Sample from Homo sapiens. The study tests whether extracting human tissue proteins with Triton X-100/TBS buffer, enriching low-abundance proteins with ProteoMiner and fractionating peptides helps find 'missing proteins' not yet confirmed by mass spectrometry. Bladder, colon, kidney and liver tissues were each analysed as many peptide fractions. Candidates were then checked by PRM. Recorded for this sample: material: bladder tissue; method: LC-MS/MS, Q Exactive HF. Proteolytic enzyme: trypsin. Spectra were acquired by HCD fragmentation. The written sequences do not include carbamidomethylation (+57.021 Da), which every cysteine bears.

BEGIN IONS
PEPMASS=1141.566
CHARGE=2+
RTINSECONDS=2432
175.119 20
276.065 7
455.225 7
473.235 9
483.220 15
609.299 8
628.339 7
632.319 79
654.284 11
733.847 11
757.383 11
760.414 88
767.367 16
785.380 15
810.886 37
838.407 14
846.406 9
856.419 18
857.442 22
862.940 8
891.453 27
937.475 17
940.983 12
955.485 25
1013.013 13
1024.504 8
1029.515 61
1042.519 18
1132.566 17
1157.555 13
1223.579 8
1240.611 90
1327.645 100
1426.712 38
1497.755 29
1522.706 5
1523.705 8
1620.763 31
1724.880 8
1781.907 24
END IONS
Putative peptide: AGEGSVGGGLAVSPNPGDKPMTQR
Certainty: 99%
Modifications: none | Elemental formula: C94H156N30O34S | Explained intensity: 83% | Taxon: Homo sapiens | Measured neutral mass: 2281.117 Da
Explained peaks: 175.119 y1, 483.220 b6-H2O, 609.299 int. PNPGDK, 632.319 y5, 654.284 b9-H2O, 757.383 a10, 760.414 y6, 767.367 b10-H2O, 785.380 b10, 838.407 b11-H2O, 856.419 b11, 862.940 y17++, 891.453 y18++, 937.475 b12-H2O, 940.983 y19++, 955.485 b12, 1013.013 y21++, 1024.504 b13-H2O, 1029.515 y9, 1042.519 b13, 1132.566 parent-H2O++, 1223.579 y11-NH3, 1240.611 y11, 1327.645 y12, 1426.712 y13, 1497.755 y14, 1522.706 b18, 1724.880 y17, 1781.907 y18